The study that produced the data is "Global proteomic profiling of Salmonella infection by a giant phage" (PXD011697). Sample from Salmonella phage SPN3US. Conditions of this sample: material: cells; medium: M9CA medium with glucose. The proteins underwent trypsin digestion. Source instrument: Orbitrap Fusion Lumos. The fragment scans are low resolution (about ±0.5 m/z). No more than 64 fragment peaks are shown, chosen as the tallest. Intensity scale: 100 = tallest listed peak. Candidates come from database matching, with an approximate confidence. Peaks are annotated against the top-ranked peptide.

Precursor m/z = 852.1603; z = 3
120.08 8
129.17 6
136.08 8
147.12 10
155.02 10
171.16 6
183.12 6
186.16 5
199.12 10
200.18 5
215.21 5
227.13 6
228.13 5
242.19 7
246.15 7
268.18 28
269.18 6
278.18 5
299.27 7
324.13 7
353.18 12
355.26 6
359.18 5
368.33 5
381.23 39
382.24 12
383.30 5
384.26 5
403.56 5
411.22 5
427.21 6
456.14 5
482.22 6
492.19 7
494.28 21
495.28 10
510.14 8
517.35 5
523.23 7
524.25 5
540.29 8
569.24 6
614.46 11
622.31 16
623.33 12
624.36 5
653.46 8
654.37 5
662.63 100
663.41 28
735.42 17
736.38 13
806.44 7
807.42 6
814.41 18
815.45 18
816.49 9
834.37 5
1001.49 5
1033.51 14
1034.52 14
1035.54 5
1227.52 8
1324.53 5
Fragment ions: 147.12 -> y1; 246.15 -> y2; 359.18 -> y3; 814.41 -> y7; 662.63 -> y12 2+; 155.02 -> b2; 268.18 -> b3; 381.23 -> b4; 494.28 -> b5; 622.31 -> b6; 735.42 -> b7; 806.44 -> b8; 653.46 -> y12-H2O 2+; 353.18 -> a4; 1033.51 -> b10 or b20 2+; 382.24 -> b4 13C
Suggested sequence: [+26.0157]-AGLLLQLANLPTPPESVPINMLVK - 90%
Monoisotopic mass: 2553.4604 Da | Mass error: -0.5 ppm | Intensity explained: 48% | Cleavages seen: 12 of 23 | Neutral mass: 2553.459 Da | Order taken from the database: A1-G2, N9-T12, P13-V17, P18-M21